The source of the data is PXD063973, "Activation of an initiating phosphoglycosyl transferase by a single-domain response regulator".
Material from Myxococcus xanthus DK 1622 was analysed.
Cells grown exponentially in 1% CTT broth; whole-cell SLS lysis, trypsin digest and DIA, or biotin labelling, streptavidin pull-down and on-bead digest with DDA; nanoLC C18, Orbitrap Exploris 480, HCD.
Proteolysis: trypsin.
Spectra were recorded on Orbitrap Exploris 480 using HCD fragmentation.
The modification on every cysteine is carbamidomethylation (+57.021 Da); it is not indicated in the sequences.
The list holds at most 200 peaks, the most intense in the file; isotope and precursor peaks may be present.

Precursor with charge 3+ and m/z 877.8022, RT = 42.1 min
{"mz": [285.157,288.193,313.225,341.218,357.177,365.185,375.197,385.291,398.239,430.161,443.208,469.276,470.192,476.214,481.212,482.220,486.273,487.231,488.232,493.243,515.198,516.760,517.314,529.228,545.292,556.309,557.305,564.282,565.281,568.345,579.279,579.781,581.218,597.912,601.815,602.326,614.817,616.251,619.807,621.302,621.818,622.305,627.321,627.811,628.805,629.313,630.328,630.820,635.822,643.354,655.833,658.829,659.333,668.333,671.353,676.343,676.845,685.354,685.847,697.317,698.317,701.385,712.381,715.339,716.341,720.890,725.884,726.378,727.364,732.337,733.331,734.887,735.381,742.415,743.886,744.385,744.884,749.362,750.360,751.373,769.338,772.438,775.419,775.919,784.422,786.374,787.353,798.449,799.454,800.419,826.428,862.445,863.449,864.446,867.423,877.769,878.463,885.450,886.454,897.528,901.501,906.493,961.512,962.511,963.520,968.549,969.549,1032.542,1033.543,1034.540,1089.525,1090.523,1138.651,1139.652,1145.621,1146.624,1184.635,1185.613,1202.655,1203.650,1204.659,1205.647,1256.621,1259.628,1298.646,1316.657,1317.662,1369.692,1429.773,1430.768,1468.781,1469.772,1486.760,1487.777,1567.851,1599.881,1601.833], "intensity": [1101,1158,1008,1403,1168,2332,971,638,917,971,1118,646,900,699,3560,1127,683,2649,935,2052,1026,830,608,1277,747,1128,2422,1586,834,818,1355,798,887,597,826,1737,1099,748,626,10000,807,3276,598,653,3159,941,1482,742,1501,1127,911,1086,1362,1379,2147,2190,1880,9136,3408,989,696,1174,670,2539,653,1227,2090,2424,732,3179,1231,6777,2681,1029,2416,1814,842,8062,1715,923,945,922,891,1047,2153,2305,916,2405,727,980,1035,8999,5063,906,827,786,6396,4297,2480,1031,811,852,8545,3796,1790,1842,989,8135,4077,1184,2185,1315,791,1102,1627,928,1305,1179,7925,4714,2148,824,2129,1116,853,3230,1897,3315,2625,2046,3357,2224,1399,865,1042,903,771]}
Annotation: 285.157 GLGG internal, 341.218 VIQ internal, 357.177 b3, 365.185 y3, 398.239 VIQG internal, 476.214 y4-NH3, 493.243 y4, 529.228 b5, 557.305 y6-CH4SO, 564.282 y5, 565.281 y5 iso1, 616.251 b6, 621.302 y6, 622.305 y6 iso1, 697.317 b7-H2O, 698.317 b7-H2O iso1, 715.339 b7, 716.341 b7 iso1, 732.337 y7-NH3, 749.362 y7, 750.360 y7 iso1, 769.338 b8-NH3, 786.374 b8, 798.449 y8-CH4SO, 799.454 y8-CH4SO iso1, 862.445 y8, 863.449 y8 iso1, 864.446 y8 iso2, 867.423 b9-H2O, 961.512 y9, 962.511 y9 iso1, 963.520 y9 iso2, 968.549 y10-CH4SO, 969.549 y10-CH4SO iso1, 1032.542 y10, 1033.543 y10 iso1, 1034.540 y10 iso2, 1089.525 b11, 1090.523 b11 iso1, 1138.651 y12-CH4SO, 1139.652 y12-CH4SO iso1, 1145.621 y11, 1146.624 y11 iso1, 1185.613 y12-NH3, 1202.655 y12, 1203.650 y12 iso1, 1204.659 y12 iso2, 1259.628 b13, 1298.646 b14-H2O, 1316.657 b14, 1317.662 b14 iso1, 1429.773 y15, 1430.768 y15 iso1, 1486.760 b16, 1599.881 y17
Proposed sequence: VQEGDSVAVFGLGGIGLAVIQGAQM[Oxidation]AK
Probability correct: 99%
Share of listed intensity explained: 51%
Backbone bonds with an ion: 20 of 26
From protein: S-(hydroxymethyl)glutathione dehydrogenase (MXAN_7094, Q1CWL6)
Position in protein: 184-210
Species: Myxococcus xanthus
Precursor neutral mass: 2630.385 Da